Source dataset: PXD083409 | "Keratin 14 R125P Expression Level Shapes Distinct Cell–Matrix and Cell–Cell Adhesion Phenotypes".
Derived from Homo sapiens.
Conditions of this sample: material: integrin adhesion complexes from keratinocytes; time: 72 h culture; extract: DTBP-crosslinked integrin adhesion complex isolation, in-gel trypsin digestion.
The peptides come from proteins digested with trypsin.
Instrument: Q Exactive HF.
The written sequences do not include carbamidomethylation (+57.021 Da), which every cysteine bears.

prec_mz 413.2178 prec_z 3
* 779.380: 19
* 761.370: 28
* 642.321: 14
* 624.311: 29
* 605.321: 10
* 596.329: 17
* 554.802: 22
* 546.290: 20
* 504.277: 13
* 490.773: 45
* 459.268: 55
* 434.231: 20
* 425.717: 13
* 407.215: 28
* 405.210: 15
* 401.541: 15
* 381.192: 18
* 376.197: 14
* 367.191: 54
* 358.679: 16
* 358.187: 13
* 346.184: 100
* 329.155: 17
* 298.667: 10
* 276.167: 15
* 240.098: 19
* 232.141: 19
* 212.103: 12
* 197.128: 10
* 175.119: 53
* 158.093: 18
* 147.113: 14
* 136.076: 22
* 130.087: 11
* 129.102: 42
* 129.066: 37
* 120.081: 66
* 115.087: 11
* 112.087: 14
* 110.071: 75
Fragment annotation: immonium H = 110.071, immonium R-NH3 = 112.087, y1-NH3+ = 158.093, y1+ = 175.119, y2+ = 232.141, b2-H2O+ = 240.098, y5++ = 298.667, y3-NH3+ = 329.155, y3+ = 346.184, b6-H2O++ = 381.192, precursor-H2O+++ = 407.215, y7-NH3++ = 425.717, y7++ = 434.231, y4+ = 459.268, y8++ = 490.773, y9-NH3++ = 546.290, y9++ = 554.802, y5+ = 596.329, b5-H2O+ = 624.311, b5+ = 642.321, b6-H2O+ = 761.370, b6+ = 779.380
Peptide candidates:
1. EQIRDHINGR (prob. 0.99)
Share of listed intensity explained: 63% | Bond coverage: 8 of 9 | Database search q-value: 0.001 | Source protein: Laminin subunit beta-3 (LAMB3, Q13751) | Position in protein: 1155-1164 | Taxon: Homo sapiens | Peptide ends: one end was not made by the enzyme | Order taken from the database: R4-D5